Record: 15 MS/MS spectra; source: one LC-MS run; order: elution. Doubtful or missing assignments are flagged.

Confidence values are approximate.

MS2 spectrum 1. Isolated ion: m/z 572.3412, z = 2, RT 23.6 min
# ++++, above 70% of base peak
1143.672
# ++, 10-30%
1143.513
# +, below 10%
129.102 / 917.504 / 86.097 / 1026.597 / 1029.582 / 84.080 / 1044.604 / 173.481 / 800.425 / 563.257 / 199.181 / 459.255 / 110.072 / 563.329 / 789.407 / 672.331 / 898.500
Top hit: LLKEREEKV, probability 90%
Peaks accounted for: prec = 1143.672; y7 = 917.504; Imm-L/I = 86.097; b8 = 1026.597; Imm-K-NH3 = 84.080; a2 = 199.181; y7++ = 459.255; prec-H2O++ = 563.329; y6 = 789.407; b7 = 898.500

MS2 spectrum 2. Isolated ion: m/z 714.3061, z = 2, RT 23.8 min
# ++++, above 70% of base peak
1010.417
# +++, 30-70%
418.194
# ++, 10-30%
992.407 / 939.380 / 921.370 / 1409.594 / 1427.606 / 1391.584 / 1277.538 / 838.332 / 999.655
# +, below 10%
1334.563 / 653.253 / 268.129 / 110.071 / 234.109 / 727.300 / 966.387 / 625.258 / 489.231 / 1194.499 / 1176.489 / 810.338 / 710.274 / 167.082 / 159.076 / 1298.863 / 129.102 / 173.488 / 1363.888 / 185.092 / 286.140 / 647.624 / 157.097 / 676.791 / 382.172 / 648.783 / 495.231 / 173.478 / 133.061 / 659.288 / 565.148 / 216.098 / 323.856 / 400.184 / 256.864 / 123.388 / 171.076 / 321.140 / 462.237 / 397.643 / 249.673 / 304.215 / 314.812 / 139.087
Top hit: [Gln->pyro-Glu]-QSESTHGQTAPSTGG, probability 99%
Peaks accounted for: b10 = 1010.417; y5 = 418.194; b10-H2O = 992.407; b9 = 939.380; b9-H2O = 921.370; prec = 1427.606; b13-H2O = 1277.538; b8 = 838.332; b14-H2O = 1334.563; b6 = 653.253; int PST-H2O = 268.129; Imm-H = 110.071; y3 = 234.109; a6 = 625.258; y6 = 489.231; b12 = 1194.499; b12-H2O = 1176.489; a8 = 810.338; b7 = 710.274; int PS-H2O = 167.082; int TG = 159.076; int PS = 185.092; int PST = 286.140; int PS-CO = 157.097; b14++ = 676.791; y2 = 133.061; y3-H2O = 216.098; y5-H2O = 400.184; a2 = 171.076; y4 = 321.140

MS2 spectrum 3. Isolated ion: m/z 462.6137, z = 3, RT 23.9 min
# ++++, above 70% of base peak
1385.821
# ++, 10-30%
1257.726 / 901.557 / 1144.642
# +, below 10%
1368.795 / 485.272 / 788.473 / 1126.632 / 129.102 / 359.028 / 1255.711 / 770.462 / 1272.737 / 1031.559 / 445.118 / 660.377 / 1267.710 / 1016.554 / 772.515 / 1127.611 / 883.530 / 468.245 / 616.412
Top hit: KLQDERTVRKI, probability 99%
Peaks accounted for: prec = 1385.821; y10 = 1257.726; y7 = 901.557; y9 = 1144.642; b4 = 485.272; b9 = 1126.632; y6 = 772.515; y9-NH3 = 1127.611; b4-NH3 = 468.245; y5 = 616.412

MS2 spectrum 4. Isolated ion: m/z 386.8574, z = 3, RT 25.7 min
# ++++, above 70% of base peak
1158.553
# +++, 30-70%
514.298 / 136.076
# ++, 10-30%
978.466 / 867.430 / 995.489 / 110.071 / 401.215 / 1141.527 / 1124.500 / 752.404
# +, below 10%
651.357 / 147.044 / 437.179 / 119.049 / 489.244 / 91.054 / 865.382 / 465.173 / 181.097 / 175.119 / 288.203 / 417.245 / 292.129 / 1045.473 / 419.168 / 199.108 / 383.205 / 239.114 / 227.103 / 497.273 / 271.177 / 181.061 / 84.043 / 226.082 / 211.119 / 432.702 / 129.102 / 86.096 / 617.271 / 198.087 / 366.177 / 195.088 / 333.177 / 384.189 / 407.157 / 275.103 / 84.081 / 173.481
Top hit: YQDTHPERL, probability 99%
Peaks accounted for: prec = 1158.553; y4 = 514.298; Imm-Y = 136.076; y8-NH3 = 978.466; y7 = 867.430; y8 = 995.489; Imm-H = 110.071; y6 = 752.404; y5 = 651.357; y8-H2O++ = 489.244; y2 = 288.203; y3 = 417.245; b2 = 292.129; int PE-CO = 199.108; int PER = 383.205; int TH = 239.114; int PE = 227.103; y4-NH3 = 497.273; y2-NH3 = 271.177; Imm-E-H2O = 84.043; int TH-CO = 211.119; Imm-L/I = 86.096; b3 = 407.157; b2-NH3 = 275.103

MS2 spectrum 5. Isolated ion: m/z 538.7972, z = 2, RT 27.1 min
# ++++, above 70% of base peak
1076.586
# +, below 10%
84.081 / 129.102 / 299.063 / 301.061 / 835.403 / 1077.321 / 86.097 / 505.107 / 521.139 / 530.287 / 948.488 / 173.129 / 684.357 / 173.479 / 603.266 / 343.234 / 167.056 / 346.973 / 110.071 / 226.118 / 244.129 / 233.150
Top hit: KLTEDKETL, probability 90%
Peaks accounted for: prec = 1076.586; Imm-K-NH3 = 84.081; y7 = 835.403; Imm-L/I = 86.097; prec-NH3++ = 530.287; y8 = 948.488; b3 = 343.234; y2 = 233.150

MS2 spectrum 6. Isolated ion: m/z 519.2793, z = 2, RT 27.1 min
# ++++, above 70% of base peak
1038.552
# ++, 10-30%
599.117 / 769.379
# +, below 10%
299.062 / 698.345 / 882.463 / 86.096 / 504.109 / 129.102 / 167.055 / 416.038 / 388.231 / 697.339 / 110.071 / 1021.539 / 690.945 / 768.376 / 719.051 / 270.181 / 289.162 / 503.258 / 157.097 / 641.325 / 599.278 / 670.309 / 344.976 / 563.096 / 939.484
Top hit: GVLAGHDNRV, probability 90%
Peaks accounted for: Imm-L/I = 86.096; a2 = 129.102; y3 = 388.231; y6 = 697.339; Imm-H = 110.071; y7 = 768.376; b3 = 270.181; y4 = 503.258; b2 = 157.097

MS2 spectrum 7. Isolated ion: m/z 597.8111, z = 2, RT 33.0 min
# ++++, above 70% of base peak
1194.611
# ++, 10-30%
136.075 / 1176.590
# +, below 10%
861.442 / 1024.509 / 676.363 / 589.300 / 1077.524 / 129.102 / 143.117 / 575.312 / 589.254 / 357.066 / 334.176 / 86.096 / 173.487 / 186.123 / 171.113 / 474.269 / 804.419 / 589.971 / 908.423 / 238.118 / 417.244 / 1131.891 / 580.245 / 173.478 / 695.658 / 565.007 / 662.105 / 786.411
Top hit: GLYGQTTGKGNV, probability 99%
Peaks accounted for: prec = 1194.611; Imm-Y = 136.075; y9 = 861.442; y10 = 1024.509; y7 = 676.363; prec-NH3++ = 589.300; b11 = 1077.524; a2 = 143.117; y6 = 575.312; b3 = 334.176; Imm-L/I = 86.096; b2 = 171.113; y5 = 474.269; y8 = 804.419; y4 = 417.244; y8-H2O = 786.411

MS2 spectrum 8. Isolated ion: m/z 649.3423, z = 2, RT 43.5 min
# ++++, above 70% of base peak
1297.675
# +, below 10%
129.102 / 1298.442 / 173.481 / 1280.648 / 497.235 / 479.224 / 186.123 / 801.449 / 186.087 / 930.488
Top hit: [Gln->pyro-Glu]-QAGKEAEKLGQGV, probability 60%
Peaks accounted for: prec = 1297.675; b5 = 497.235; b5-H2O = 479.224; y8 = 801.449; y9 = 930.488

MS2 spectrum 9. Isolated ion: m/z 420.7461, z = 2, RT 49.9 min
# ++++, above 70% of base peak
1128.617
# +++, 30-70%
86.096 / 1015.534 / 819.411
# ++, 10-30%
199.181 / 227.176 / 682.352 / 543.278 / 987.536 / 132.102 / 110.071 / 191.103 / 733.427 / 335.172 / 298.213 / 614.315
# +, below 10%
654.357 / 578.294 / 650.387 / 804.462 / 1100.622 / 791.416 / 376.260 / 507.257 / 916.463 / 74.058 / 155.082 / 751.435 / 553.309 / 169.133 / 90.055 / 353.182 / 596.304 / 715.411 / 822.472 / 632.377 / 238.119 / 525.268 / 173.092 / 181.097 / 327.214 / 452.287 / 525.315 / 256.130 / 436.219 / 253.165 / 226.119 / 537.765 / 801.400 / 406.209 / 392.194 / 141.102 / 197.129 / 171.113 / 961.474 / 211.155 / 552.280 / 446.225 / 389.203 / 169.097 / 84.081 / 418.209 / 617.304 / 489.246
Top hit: LIAPGPTTA, probability 99%
Peaks accounted for: Imm-L/I = 86.096; a2 = 199.181; b2 = 227.176; y6 = 543.278; y2 = 191.103; b8-H2O = 733.427; b3 = 298.213; y7 = 614.315; b7 = 650.387; b8 = 751.435; y1 = 90.055; int PGPT = 353.182; y7-H2O = 596.304; b7-H2O = 632.377; int GPT-H2O = 238.119; y6-H2O = 525.268; y2-H2O = 173.092; b5 = 452.287; int GPT = 256.130; int APG = 226.119; y5 = 446.225; y4 = 389.203

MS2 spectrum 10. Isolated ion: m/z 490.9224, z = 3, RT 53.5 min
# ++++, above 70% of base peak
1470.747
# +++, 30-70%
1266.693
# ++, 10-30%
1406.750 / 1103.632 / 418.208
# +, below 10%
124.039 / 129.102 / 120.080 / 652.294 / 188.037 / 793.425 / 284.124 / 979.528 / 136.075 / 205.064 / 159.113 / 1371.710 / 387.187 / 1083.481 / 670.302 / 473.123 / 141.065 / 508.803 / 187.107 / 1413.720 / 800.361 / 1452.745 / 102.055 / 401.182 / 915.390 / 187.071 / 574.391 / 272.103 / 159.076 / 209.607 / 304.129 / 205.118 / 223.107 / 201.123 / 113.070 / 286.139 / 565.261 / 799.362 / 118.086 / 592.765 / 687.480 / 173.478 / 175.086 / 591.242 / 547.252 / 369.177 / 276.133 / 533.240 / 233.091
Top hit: GM[Oxidation]YSAEELKKLSV, probability 99%
Peaks accounted for: prec = 1470.747; y11 = 1266.693; y10 = 1103.632; Imm-Y = 136.075; b2 = 205.064; b2-CH4SO = 141.065; y9++ = 508.803; y2-H2O = 187.107; y12 = 1413.720; Imm-E = 102.055; y5 = 574.391; b3-CH4SO = 304.129; y2 = 205.118; y1 = 118.086; y6 = 687.480; b6-CH4SO = 591.242

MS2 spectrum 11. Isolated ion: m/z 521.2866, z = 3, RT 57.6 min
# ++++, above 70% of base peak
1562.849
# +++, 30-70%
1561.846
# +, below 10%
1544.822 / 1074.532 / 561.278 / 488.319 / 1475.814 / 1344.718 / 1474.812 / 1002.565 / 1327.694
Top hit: RQFEIERDLRLS, probability 60%
Peaks accounted for: prec isotope = 1562.849; prec = 1561.846; b8 = 1074.532; b4 = 561.278; y4 = 488.319

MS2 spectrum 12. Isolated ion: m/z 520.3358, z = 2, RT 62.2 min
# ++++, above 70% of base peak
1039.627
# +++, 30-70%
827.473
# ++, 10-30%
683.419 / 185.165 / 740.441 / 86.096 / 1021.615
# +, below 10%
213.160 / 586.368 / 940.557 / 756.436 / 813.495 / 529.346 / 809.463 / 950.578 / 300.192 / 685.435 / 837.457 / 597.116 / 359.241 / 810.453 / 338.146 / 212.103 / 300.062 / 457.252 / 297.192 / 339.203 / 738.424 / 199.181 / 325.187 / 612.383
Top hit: IIQQGLIRV, probability 90%
Peaks accounted for: Imm-L/I = 86.096; y7 = 813.495; y6 = 685.435; a2 = 199.181

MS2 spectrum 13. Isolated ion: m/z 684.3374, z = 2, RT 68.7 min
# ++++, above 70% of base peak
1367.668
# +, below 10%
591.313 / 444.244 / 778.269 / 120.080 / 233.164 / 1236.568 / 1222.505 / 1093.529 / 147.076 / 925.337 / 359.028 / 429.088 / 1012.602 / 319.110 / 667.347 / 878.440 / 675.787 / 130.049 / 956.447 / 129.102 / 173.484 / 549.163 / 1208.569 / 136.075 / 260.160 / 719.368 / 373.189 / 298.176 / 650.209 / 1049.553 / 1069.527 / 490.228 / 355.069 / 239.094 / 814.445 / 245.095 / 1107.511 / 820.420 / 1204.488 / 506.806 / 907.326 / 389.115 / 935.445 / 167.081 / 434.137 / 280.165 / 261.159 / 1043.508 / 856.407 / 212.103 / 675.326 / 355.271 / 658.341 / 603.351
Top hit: FLNDPNPM[Oxidation]KYL, probability 90%
Peaks accounted for: prec = 1367.668; Imm-F = 120.080; a2 = 233.164; b10 = 1236.568; y5 = 667.347; y7 = 878.440; a10 = 1208.569; Imm-Y = 136.075; b4 = 490.228; y7-CH4SO = 814.445; y9 = 1107.511; b2 = 261.159; y9-CH4SO = 1043.508; prec-H2O++ = 675.326; y5-CH4SO = 603.351

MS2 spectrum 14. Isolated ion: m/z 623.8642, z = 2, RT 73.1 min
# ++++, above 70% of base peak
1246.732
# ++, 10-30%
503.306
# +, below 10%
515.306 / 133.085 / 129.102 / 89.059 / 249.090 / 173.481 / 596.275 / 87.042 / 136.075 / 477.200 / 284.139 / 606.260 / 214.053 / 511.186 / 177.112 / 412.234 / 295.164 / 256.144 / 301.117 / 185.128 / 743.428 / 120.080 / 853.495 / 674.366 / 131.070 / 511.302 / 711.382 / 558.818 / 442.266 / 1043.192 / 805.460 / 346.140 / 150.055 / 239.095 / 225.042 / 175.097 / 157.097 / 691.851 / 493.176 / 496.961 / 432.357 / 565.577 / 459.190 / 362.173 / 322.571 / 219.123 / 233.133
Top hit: KLAEPWKVYL, probability 90%
Peaks accounted for: Imm-Y = 136.075; y2 = 295.164; b7 = 853.495; b4 = 442.266; y6 = 805.460

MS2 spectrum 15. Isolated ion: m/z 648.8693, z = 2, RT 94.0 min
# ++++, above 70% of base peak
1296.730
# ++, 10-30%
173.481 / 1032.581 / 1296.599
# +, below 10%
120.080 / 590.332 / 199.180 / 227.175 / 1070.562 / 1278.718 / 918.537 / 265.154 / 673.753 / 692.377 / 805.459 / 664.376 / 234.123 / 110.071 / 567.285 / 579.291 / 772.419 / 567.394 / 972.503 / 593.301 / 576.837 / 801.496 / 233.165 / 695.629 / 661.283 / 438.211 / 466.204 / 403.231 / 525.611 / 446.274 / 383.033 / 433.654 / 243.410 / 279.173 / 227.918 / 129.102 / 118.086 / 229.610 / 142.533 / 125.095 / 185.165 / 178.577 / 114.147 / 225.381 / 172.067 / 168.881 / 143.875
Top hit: LLVNDHLLNFV, probability 99%
Peaks accounted for: prec = 1296.730; b9 = 1032.581; Imm-F = 120.080; b10++ = 590.332; a2 = 199.180; b2 = 227.175; y9 = 1070.562; b8 = 918.537; y2 = 265.154; b6 = 692.377; b7 = 805.459; a6 = 664.376; Imm-H = 110.071; int VNDH = 466.204; b7++ = 403.231; y1 = 118.086

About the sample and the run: This sample is of Homo sapiens origin. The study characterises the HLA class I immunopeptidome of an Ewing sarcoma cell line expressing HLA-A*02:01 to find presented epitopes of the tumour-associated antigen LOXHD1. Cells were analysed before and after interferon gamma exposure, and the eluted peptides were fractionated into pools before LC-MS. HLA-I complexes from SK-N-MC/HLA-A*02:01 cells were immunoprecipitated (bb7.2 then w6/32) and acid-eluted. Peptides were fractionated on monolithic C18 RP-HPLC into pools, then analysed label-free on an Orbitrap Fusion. Peptides analyzed as is, no protease digest. The mass spectrometer was Orbitrap Fusion.